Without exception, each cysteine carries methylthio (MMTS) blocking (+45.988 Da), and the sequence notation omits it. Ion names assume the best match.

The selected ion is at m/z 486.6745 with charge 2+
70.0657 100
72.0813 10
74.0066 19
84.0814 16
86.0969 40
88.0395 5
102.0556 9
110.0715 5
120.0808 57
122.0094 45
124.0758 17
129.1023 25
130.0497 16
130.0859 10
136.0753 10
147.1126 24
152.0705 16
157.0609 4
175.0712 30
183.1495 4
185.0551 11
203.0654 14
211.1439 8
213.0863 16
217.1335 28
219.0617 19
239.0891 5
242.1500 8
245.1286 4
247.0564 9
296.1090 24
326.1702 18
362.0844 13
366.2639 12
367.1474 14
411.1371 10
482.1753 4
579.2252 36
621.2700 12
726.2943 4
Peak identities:
| m/z | ion |
|---|---|
| 70.0657 | imm(P) |
| 84.0814 | imm(K-NH3) |
| 88.0395 | imm(D) |
| 120.0808 | imm(F) |
| 122.0094 | a1 |
| 129.1023 | y1-H2O |
| 130.0859 | y1-NH3 |
| 147.1126 | y1 |
| 213.0863 | int. PD |
| 217.1335 | int. PF-CO |
| 219.0617 | a2 |
| 245.1286 | int. PF |
| 247.0564 | b2 |
| 362.0844 | int. PDC |
| 367.1474 | y3 |
| 482.1753 | y4 |
| 579.2252 | y5 |
| 726.2943 | y6 |
Candidates:
  CPFPDCAK, secure, 99%
Modified residues: only the fixed ones
Elemental formula: C40H61N9O11S4
Precursor error: -3.0 ppm
Bonds covered: 5 of 7
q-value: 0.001
Taxon: Homo sapiens
Order not fixed by the main ion series: C1-P2, C6-A7

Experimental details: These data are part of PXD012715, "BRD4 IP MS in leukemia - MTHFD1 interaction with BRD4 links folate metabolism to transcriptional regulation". This one is from Homo sapiens. Recorded for this sample: material: nuclear extract of leukemia cells; treatment: anti-BRD4 pull-down; extract: BRD4 immunopurification, on-bead digest. The enzyme used for digestion was trypsin. Instrument and fragmentation method: Q Exactive, HCD.